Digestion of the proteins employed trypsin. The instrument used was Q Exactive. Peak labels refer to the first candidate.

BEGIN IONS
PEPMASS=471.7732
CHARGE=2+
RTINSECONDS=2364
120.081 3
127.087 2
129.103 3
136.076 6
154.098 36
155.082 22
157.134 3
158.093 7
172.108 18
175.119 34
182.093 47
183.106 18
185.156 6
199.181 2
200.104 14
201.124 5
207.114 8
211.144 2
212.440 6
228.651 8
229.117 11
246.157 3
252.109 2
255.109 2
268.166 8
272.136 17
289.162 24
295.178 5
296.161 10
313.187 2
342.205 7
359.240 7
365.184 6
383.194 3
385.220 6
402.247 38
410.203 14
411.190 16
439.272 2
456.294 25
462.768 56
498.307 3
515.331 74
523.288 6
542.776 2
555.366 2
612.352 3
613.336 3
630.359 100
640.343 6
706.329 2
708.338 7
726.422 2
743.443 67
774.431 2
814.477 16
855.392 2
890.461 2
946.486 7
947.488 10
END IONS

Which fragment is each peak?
{"158.093": "y(1)-NH3", "172.108": "a(2)", "175.119": "y(1)", "182.093": "b(2)-H2O", "200.104": "b(2)", "201.124": "int. ID-CO", "229.117": "int. ID", "272.136": "y(2)-NH3", "289.162": "y(2)", "295.178": "b(3)-H2O", "296.161": "b(3)-NH3", "313.187": "b(3)", "342.205": "int. IDL", "385.220": "y(3)-NH3", "402.247": "y(3)", "410.203": "b(4)-H2O", "411.190": "b(4)-NH3", "462.768": "parent-H2O^2+", "498.307": "y(4)-NH3", "515.331": "y(4)", "523.288": "b(5)-H2O", "612.352": "y(5)-H2O", "613.336": "y(5)-NH3", "630.359": "y(5)", "726.422": "y(6)-NH3", "743.443": "y(6)", "814.477": "y(7)"}

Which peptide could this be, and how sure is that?
QAIDLINR
Match probability: 99%

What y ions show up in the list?
y1, y2, y3, y4, y5, y6 and y7.